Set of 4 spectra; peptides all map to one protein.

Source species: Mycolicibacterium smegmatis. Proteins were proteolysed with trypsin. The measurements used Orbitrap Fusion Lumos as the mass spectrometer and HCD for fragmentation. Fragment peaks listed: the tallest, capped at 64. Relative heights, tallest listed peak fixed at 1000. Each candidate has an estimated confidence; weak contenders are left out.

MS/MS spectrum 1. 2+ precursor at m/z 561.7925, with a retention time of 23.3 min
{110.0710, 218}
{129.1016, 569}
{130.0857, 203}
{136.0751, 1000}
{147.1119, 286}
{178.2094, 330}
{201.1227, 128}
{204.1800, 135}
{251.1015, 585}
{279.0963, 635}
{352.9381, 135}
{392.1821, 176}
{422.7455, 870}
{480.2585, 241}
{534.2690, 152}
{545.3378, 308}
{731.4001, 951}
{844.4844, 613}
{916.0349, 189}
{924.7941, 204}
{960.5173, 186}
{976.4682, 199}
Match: YDIADRIEK
How sure: very high
Fragment assignments: 147.1119 (y1), 545.3378 (y4), 731.4001 (y6), 844.4844 (y7), 422.7455 (y7++), 480.2585 (y8++), 279.0963 (b2), 392.1821 (b3), 976.4682 (b8), 129.1016 (y1-H2O), 130.0857 (y1-NH3), 251.1015 (a2), 136.0751 (imm. Y)

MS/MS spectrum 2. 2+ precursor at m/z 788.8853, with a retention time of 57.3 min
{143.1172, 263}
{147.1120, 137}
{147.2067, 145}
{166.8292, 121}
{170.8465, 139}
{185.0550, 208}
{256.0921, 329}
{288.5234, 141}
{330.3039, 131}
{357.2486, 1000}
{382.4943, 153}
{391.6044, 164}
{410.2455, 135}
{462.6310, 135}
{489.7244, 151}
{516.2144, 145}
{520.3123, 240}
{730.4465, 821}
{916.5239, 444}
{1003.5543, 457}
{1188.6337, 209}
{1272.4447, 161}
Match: DSADGGASWPLYPLK
How sure: very high
Fragment assignments: 147.1120 (y1), 357.2486 (y3), 520.3123 (y4), 730.4465 (y6), 916.5239 (y7), 1003.5543 (y8), 1188.6337 (y11), 185.0550 (b2-H2O), 256.0921 (b3-H2O)

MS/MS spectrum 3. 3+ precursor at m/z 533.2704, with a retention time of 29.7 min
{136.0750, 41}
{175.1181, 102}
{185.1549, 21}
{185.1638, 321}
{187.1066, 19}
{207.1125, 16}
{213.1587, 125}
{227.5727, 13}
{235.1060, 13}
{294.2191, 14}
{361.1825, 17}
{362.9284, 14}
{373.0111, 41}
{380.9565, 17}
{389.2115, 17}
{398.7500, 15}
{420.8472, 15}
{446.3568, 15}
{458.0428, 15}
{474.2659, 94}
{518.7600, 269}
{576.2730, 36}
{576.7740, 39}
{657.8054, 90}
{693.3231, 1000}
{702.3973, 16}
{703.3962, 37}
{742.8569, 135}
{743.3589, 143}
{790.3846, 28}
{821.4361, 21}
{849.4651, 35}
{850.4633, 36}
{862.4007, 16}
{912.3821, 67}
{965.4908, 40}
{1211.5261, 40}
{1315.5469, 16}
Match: LVAYDQRYDIADR
How sure: very high
Fragment assignments: 175.1181 (y1), 361.1825 (y3), 474.2659 (y4), 518.7600 (y8++), 576.2730 (y9++), 657.8054 (y10++), 693.3231 (y11++), 742.8569 (y12++), 213.1587 (b2), 185.1638 (a2), 207.1125 (internal AY-CO), 235.1060 (internal AY), 136.0750 (imm. Y), 576.7740 (y9++ 13C), 743.3589 (y12++ 13C)

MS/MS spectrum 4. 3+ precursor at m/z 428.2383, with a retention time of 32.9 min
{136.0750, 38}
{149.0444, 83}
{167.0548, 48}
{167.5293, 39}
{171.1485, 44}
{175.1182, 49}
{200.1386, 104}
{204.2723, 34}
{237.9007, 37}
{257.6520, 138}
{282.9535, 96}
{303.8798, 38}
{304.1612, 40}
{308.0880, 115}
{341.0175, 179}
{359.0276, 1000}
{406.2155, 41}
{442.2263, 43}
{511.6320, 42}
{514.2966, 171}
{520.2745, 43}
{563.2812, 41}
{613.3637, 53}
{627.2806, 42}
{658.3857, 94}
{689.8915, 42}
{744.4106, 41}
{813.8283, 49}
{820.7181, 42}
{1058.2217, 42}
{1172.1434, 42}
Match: VVQDVEVPIER
How sure: very high
Fragment assignments: 175.1182 (y1), 304.1612 (y2), 514.2966 (y4), 257.6520 (y4++), 613.3637 (y5), 442.2263 (b4), 171.1485 (a2)

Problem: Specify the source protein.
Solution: Delta(24)-sterol reductase (MSMEG_6283, A0R5R4).

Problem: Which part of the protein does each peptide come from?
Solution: LVAYDQRYDIADR (307-319), YDIADRIEK (314-322), VVQDVEVPIER (332-342), DSADGGASWPLYPLK (368-382).

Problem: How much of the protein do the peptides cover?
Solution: Together they cover 42 out of 466 residues (9%).